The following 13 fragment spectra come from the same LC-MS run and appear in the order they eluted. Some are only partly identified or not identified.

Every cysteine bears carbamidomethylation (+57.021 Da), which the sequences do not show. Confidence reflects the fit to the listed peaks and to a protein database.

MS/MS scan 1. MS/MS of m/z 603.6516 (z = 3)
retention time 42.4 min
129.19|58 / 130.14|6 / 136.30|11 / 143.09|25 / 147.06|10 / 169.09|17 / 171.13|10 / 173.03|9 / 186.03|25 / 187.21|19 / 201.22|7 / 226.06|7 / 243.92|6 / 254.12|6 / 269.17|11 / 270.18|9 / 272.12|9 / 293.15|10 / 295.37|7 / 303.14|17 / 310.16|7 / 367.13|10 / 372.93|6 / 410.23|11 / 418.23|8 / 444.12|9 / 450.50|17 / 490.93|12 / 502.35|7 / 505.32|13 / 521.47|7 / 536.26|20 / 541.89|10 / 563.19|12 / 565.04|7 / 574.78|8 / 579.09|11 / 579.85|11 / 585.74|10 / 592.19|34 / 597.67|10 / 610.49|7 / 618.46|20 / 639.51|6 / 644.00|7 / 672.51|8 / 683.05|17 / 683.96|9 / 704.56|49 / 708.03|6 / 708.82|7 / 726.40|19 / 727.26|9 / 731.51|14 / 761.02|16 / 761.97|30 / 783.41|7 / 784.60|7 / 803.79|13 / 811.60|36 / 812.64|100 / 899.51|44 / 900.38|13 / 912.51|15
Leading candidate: GQTASSSYKPALLSN[+0.9840]GVK
Confidence: secure
Also possible: none found
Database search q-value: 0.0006; Order taken from the database: G1-Q2, S7-K9, P10-A11, G16-V17
Identified fragments: y1-H2O (129.19); imm Y (136.30); y1 (147.06); b2-NH3 (169.09); b2 (186.03); b3-H2O (269.17); y3 (303.14); y4 (418.23); y9²⁺ (450.50); y5 (505.32); y6 (618.46); y12²⁺ (639.51); b13-H2O²⁺ (644.00); y13²⁺ (683.05); y14²⁺ (726.40); y7 (731.51); y15²⁺ (761.97); y8-H2O (784.60); y16²⁺ (812.64); y9 (899.51); y9 iso1 (900.38)

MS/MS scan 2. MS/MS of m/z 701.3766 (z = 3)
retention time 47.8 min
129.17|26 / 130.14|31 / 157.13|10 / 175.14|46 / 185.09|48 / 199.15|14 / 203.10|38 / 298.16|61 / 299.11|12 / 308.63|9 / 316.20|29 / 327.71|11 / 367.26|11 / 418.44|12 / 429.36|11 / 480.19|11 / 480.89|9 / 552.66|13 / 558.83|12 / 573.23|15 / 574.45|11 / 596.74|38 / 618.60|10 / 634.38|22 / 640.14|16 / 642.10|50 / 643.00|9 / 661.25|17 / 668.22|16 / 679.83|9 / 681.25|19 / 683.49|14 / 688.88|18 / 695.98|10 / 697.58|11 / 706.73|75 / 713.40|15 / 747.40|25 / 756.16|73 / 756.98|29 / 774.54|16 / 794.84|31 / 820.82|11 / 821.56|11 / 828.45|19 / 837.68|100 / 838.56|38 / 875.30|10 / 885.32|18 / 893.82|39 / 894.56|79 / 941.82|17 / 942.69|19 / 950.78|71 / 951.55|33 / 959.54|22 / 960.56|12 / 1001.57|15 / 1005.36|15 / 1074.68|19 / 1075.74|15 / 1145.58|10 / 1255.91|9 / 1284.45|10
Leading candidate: TTLLYVEHAN[+0.9840]GQIKDGTLK
Confidence: secure
Also possible: none found
Order taken from the database: G11-Q12, K14-D15, G16-K19
Identified fragments: y1-H2O (129.17); a2 (175.14); b2-H2O (185.09); b2 (203.10); b3-H2O (298.16); b3 (316.20); y4 (418.44); b4 (429.36); y9²⁺ (480.19); y15³⁺ (558.83); y11²⁺ (573.23); y16³⁺ (596.74); y17³⁺ (634.38); y12²⁺ (642.10); y6 (661.25); y13²⁺ (706.73); y14²⁺ (756.16); y7 (774.54); y15²⁺ (837.68); y16²⁺ (893.82); y17²⁺ (950.78); y9 (959.54); y9 iso1 (960.56); y10 (1074.68); y10 iso1 (1075.74); y11 (1145.58)

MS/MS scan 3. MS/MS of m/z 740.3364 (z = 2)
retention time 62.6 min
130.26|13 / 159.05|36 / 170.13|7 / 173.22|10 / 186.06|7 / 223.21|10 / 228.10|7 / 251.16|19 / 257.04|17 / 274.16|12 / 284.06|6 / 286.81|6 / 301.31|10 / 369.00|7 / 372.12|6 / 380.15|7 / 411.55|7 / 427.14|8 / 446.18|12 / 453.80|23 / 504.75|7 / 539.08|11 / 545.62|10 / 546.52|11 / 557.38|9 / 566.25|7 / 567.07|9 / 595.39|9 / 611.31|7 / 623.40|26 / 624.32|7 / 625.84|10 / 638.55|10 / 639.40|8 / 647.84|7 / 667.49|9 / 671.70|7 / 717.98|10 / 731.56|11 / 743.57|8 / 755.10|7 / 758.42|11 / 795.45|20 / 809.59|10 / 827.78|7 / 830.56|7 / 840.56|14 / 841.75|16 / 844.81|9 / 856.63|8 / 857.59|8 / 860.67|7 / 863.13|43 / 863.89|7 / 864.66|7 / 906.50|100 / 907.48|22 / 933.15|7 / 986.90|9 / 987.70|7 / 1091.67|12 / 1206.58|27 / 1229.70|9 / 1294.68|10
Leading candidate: WSN[+0.9840]GQPWGYEVR
Confidence: secure
Also possible: none found
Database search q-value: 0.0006; Order taken from the database: W1-N3, P6-W7, Y9-R12
Identified fragments: b2 or y2 (274.16); b3-NH3 (372.12); b4 (446.18); y7²⁺ (453.80); y9²⁺ (546.52); b5-NH3 (557.38); y4 (566.25); y5 (623.40); y5 iso1 (624.32); p-H2O²⁺ (731.56); y7 (906.50); y7 iso1 (907.48); y9 (1091.67); y10 or b10 (1206.58)

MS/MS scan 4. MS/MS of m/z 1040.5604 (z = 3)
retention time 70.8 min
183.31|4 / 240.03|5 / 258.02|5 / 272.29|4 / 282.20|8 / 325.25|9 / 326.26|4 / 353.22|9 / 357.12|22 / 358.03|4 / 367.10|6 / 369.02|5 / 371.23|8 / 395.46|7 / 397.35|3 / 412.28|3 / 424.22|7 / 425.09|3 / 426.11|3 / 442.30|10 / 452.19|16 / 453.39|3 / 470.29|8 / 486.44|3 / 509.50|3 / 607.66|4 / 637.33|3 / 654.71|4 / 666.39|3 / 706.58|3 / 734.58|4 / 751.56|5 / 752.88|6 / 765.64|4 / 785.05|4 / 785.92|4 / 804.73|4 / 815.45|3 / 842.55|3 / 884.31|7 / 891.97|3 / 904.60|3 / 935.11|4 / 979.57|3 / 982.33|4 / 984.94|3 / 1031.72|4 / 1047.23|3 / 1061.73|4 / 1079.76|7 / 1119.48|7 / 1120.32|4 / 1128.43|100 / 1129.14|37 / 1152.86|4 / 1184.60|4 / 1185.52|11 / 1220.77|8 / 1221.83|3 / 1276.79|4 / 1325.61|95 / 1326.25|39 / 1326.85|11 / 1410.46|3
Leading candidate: IGTVVPLALPPPRPAAPQAPDTDAAQ[+0.9840]AAEAGR
Confidence: outside chance
Also possible: IGTVVPLALPPPRPAAPQAPDTDAAQAAEAGR at M+1 (outside chance)
Identified fragments for the first candidate: b3 (272.29); b4-H2O (353.22); b4 (371.23); a5 (442.30); b5-H2O (452.19); b5 (470.29); y13²⁺ (637.33); b8 (751.56); y21²⁺ (1031.72); y23²⁺ (1128.43); y24²⁺ (1185.52); y25²⁺ (1220.77); y27²⁺ (1325.61)

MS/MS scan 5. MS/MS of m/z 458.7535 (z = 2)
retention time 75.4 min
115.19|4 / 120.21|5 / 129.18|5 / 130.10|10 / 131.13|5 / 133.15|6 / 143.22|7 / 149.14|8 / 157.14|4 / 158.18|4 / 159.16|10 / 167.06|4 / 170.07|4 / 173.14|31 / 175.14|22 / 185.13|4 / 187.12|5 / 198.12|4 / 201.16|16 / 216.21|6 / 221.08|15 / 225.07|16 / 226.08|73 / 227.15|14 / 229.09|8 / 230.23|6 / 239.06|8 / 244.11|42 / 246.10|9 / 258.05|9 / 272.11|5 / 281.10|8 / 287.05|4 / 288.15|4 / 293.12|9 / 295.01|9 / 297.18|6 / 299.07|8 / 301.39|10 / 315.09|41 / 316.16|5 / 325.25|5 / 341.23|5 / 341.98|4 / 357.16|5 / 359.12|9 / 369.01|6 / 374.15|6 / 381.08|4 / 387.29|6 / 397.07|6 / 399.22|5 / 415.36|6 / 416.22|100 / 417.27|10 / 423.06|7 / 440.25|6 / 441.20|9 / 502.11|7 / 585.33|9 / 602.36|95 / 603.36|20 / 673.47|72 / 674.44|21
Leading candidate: [+43.0058]-SIAWGIAR
Confidence: probable
Also possible: none found
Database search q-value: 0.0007; Order taken from the database: S1-I2
Identified fragments: y1-H2O (157.14); imm W (159.16); y1 (175.14); a2 (216.21); b2-H2O (226.08); y2-NH3 (229.09); b2 (244.11); y2 (246.10); b3-H2O (297.18); b3 (315.09); y3-H2O (341.23); y3 (359.12); y4-NH3 (399.22); y4 (416.22); y4 iso1 (417.27); y5-NH3 (585.33); y5 (602.36); y5 iso1 (603.36); y6 (673.47); y6 iso1 (674.44)

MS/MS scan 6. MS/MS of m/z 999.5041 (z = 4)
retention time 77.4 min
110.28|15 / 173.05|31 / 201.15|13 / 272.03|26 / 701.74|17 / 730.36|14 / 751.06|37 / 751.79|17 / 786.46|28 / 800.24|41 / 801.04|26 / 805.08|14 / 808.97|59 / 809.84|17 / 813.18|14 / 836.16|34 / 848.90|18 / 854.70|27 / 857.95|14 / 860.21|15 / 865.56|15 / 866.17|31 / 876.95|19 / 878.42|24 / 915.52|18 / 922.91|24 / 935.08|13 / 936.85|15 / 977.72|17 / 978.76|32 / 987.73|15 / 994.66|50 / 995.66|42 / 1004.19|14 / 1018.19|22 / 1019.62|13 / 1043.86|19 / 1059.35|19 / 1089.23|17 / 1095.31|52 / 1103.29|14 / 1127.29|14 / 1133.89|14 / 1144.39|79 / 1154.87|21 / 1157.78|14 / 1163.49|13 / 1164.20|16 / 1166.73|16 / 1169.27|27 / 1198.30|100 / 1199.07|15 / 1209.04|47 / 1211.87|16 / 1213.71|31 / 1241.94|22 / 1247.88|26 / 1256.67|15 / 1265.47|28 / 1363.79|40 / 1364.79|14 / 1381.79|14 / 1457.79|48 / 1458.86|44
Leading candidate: TVAVYSDADRDAVHVAMADEAVHIGPAPAAQ[+0.9840]SYLLIEK
Confidence: uncertain
Also possible: TVAVYSDADRDAVHVAMADEAVHIGPAPAAQSYLLIEK at M+1 (outside chance)
Identified fragments for the first candidate: imm H (110.28); b2 (201.15); y13²⁺ (701.74); b21³⁺ or y14²⁺ (730.36); b14²⁺ (751.06); y15²⁺ (786.46); b23³⁺ (808.97); b16²⁺ (836.16); y7 (865.56); y25³⁺ (878.42); y27³⁺ (935.08); b29³⁺ or y8-NH3 (977.72); y8 (994.66); b20²⁺ (1059.35); b22²⁺ (1144.39); y22²⁺ (1163.49); y34³⁺ (1209.04); b13 (1363.79); b13 iso1 (1364.79); b27²⁺ (1381.79); y14 (1458.86)

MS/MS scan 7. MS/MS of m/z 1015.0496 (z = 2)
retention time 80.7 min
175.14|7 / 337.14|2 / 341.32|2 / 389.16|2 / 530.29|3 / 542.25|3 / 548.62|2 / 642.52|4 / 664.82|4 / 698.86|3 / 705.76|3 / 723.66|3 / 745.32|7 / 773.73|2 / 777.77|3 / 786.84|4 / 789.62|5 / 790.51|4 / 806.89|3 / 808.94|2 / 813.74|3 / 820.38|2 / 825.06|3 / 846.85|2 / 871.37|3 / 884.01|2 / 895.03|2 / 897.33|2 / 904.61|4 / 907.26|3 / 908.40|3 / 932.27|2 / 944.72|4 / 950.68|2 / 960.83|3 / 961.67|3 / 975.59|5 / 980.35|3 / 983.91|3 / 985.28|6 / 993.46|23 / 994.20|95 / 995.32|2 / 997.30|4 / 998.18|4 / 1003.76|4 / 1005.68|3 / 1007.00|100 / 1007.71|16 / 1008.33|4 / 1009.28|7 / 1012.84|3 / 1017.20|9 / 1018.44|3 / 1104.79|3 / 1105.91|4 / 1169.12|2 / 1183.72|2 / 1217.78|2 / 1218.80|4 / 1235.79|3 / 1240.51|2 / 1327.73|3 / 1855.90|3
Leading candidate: [+43.0058]-ALLAERDITTLSPTTVER
Confidence: probable
Also possible: none found
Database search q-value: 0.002; Order taken from the database: A1-L3, A4-D7, T10-L11, P13-E17
Identified fragments: y1 (175.14); b3 (341.32); y7 (789.62); y7 iso1 (790.51); y9 (1003.76); p-NH3²⁺ (1007.00); y10 (1104.79); y11 (1217.78); b12 (1327.73)

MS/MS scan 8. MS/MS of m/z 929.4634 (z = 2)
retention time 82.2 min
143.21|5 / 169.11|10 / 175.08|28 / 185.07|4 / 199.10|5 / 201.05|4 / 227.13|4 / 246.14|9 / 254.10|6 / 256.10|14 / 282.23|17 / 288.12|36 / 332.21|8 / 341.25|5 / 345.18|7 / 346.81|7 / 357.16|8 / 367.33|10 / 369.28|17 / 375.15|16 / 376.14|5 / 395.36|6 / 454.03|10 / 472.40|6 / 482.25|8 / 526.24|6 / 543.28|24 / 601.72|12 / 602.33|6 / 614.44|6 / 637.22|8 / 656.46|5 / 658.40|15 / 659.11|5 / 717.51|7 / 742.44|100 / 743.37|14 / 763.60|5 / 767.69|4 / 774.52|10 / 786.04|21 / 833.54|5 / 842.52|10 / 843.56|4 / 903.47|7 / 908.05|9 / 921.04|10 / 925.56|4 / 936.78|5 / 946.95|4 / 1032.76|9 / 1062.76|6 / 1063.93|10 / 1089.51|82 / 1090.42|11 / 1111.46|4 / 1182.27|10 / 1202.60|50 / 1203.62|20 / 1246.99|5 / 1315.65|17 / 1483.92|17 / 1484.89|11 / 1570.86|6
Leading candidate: [+43.0058]-MLSPAILGEEHYEVAR
Confidence: probable
Also possible: none found
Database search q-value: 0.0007; Order taken from the database: M1-L2, G8-E9, Y12-E13, A15-R16
Identified fragments: b1 or y1 (175.08); y2 (246.14); b2 (288.12); y3 (345.18); b3-H2O (357.16); b3 (375.15); b3 iso1 (376.14); b4 (472.40); b5-NH3 (526.24); b5 (543.28); y10²⁺ (601.72); y5 (637.22); b6 (656.46); y11²⁺ (658.40); y13²⁺ (742.44); y6 (774.52); y14²⁺ (786.04); y15²⁺ or b15²⁺ (842.52); y7 (903.47); y9 (1089.51); y9 iso1 (1090.42); y10 (1202.60); y11 (1315.65); y13 (1483.92); y13 iso1 (1484.89); y14 (1570.86)

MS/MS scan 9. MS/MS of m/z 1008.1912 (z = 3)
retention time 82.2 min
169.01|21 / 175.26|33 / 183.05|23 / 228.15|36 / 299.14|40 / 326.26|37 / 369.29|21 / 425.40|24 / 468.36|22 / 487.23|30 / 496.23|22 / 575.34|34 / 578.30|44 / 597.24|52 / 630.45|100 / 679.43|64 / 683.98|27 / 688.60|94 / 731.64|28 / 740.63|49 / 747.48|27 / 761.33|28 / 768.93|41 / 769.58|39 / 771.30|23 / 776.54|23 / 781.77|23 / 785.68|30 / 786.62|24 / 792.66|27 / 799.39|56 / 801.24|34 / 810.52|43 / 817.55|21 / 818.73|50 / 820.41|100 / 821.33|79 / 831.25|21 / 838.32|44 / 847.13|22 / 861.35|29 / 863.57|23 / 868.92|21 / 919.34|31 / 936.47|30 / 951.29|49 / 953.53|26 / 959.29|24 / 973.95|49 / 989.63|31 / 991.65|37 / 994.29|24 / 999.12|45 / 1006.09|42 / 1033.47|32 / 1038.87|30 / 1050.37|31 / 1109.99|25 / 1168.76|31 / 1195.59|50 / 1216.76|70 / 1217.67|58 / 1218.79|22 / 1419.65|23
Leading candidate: RAAFELPPN[+0.9840]GVVNLGVGAPEGISSVANEEK
Confidence: favoured
Also possible: RAAFELPPNGVVN[+0.9840]LGVGAPEGISSVANEEK (outside chance)
Identified fragments for the first candidate: b2 (228.15); b3 (299.14); b5 (575.34); y12²⁺ (630.45); b13²⁺ (683.98); b14²⁺ (740.63); b15²⁺ (768.93); y7 (776.54); b16²⁺ (818.73); b17²⁺ (847.13); y8 (863.57); y10 (1033.47)

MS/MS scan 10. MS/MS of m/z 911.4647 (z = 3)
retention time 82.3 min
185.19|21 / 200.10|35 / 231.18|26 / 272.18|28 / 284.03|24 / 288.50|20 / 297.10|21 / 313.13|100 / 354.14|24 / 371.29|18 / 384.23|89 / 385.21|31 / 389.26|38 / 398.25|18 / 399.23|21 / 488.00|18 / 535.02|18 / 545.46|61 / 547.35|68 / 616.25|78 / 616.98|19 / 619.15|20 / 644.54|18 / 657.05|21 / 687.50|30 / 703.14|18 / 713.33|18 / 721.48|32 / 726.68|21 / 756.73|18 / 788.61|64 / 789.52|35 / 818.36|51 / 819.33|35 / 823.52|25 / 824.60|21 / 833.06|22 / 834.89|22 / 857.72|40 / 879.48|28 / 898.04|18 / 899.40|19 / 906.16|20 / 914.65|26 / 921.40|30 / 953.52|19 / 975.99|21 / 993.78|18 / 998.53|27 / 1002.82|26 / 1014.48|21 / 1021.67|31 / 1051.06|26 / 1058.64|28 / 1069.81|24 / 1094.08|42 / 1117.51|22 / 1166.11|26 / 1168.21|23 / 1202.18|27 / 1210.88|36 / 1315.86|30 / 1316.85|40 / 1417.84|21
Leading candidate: [+43.0058]-GVIAYAEASDPAKTPAETETAAGVLTR
Confidence: probable
Also possible: none found
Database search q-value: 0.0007; Order taken from the database: A6-E7, D10-P11, A12-T14, P15-E19, G23-V24, L25-R27
Identified fragments: b2 (200.10); b3 (313.13); y3-H2O (371.29); b4 (384.23); b4 iso1 (385.21); y3 (389.26); y5 (545.46); b5 (547.35); y6 (616.25); y7 (687.50); y8 (788.61); y8 iso1 (789.52); b8 (818.36); b18-H2O²⁺ or y9-H2O (899.40); y18²⁺ (914.65); y20²⁺ (993.78); b20-H2O²⁺ (1014.48); b11 (1117.51); y23-H2O²⁺ (1166.11); y24²⁺ (1210.88); y13 (1315.86); y26²⁺ (1316.85); b14 (1417.84)

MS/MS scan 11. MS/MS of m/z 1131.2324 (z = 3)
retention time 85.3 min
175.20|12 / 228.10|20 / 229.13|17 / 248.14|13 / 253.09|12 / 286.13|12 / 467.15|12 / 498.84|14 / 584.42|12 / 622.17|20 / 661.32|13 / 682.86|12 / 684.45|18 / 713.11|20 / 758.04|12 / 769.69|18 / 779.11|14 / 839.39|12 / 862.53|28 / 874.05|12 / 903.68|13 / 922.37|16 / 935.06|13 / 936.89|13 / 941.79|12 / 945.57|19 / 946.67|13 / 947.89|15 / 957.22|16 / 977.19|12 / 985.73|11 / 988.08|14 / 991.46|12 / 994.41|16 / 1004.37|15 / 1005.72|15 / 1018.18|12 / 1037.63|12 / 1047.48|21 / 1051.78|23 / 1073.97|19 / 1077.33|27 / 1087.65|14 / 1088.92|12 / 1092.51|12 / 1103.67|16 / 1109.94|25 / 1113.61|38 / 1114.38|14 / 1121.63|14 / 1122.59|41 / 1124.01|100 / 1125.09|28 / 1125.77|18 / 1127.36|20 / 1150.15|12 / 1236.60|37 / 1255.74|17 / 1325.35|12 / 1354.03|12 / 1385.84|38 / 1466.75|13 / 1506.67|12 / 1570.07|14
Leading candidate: not identified

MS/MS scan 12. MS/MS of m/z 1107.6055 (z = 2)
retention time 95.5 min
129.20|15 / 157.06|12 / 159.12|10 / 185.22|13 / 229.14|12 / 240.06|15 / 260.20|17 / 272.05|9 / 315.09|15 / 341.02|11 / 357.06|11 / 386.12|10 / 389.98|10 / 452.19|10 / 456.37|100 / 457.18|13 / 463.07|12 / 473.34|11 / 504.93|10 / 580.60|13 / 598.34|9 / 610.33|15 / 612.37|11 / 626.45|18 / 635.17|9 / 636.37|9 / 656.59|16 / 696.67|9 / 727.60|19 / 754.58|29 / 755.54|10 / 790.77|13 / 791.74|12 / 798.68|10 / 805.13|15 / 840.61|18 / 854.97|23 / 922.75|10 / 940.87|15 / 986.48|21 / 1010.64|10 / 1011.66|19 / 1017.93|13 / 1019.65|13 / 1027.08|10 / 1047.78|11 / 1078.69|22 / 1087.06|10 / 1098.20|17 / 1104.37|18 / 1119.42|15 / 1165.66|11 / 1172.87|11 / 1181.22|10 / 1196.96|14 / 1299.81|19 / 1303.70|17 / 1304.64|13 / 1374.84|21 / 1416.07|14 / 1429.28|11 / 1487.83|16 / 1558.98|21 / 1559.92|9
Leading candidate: LAEAN[+0.9840]GVALAYEASVAGGIPVIK
Confidence: probable
Also possible: none found
Order taken from the database: L1-A2, E3-V7, Y11-E12, S14-V15, A16-G17, G18-I19, P20-V21, I22-K23
Identified fragments: y1-H2O (129.20); a2 (157.06); b2 (185.22); y2 (260.20); y4 (456.37); y4 iso1 (457.18); y6 (626.45); b7 (656.59); b8 (727.60); y8 (754.58); y8 iso1 (755.54); b9 (840.61); y10 (940.87); y11 (1011.66); y13 (1303.70); y13 iso1 (1304.64); y14 (1374.84); y15 (1487.83); y16 (1558.98); y16 iso1 (1559.92)

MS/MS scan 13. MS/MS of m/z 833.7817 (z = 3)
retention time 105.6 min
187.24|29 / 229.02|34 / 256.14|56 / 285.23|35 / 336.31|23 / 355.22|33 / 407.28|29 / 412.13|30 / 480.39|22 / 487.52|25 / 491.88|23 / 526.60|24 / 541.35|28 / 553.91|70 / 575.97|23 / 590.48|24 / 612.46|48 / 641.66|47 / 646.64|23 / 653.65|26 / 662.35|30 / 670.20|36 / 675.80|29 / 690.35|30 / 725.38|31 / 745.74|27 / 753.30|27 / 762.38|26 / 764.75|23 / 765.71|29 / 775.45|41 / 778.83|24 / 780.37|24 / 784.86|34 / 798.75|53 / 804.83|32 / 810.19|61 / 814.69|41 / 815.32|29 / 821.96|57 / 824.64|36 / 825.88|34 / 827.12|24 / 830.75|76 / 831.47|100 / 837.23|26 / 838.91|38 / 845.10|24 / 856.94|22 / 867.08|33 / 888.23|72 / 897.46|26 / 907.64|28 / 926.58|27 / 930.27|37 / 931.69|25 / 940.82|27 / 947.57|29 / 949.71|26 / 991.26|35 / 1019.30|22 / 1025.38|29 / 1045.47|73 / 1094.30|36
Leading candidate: unknown

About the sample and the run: organism=Methylorubrum extorquens PA1. Sample conditions: strain: PA1; material: bacterial cells. Proteolytic enzyme: trypsin. The measurements used Orbitrap Fusion as the mass spectrometer and HCD for fragmentation. Fragment m/z values are accurate only to about 0.5.